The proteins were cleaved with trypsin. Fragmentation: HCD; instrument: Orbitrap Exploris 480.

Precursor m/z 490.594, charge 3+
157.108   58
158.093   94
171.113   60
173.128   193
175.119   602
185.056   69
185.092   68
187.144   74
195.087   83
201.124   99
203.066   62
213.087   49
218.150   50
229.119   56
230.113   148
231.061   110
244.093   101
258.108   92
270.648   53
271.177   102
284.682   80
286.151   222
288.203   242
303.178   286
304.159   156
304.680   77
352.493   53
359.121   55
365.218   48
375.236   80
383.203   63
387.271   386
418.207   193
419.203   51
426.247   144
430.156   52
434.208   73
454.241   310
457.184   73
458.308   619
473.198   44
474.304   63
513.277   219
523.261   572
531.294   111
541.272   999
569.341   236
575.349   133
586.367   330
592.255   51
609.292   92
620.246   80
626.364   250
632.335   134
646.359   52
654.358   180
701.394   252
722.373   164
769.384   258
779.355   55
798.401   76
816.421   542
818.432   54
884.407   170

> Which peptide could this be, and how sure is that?
1. REPASIDDQAVIR	firm

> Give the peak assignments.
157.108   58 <y1-H2O>
158.093   94 <y1-NH3>
171.113   60 <AV internal>
173.128   193 <SI-CO internal>
175.119   602 <y1>
185.056   69 <unknown>
185.092   68 <unknown>
187.144   74 <unknown>
195.087   83 <unknown>
201.124   99 <SI internal>
203.066   62 <DD-CO internal>
213.087   49 <unknown>
218.150   50 <unknown>
229.119   56 <ID internal>
230.113   148 <unknown>
231.061   110 <DD internal>
244.093   101 <DQ internal>
258.108   92 <unknown>
270.648   53 <unknown>
271.177   102 <y2-NH3>
284.682   80 <unknown>
286.151   222 <b2>
288.203   242 <y2>
303.178   286 <unknown>
304.159   156 <unknown>
304.680   77 <unknown>
352.493   53 <unknown>
359.121   55 <DDQ internal>
365.218   48 <unknown>
375.236   80 <unknown>
383.203   63 <b3>
387.271   386 <y3>
418.207   193 <unknown>
419.203   51 <unknown>
426.247   144 <a4>
430.156   52 <DDQA internal>
434.208   73 <unknown>
454.241   310 <b4>
457.184   73 <unknown>
458.308   619 <y4>
473.198   44 <unknown>
474.304   63 <unknown>
513.277   219 <a5>
523.261   572 <b5-H2O>
531.294   111 <unknown>
541.272   999 <b5>
569.341   236 <y5-NH3>
575.349   133 <unknown>
586.367   330 <y5>
592.255   51 <unknown>
609.292   92 <unknown>
620.246   80 <unknown>
626.364   250 <a6>
632.335   134 <unknown>
646.359   52 <unknown>
654.358   180 <b6>
701.394   252 <y6>
722.373   164 <unknown>
769.384   258 <b7>
779.355   55 <unknown>
798.401   76 <unknown>
816.421   542 <y7>
818.432   54 <unknown>
884.407   170 <b8>

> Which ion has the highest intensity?
The peak at m/z 541.272 is b5: the first 5 residues (REPAS), charge 1+.

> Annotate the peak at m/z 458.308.
m/z 458.308 is assigned as y4, that is, the last 4 residues (AVIR), charge 1+.

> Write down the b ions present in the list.
b2, b3, b4, b5, b6, b7 and b8.

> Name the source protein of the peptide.
DUF1254 domain-containing protein (Rmet_5225, Q1LCP2), residues 67 to 79.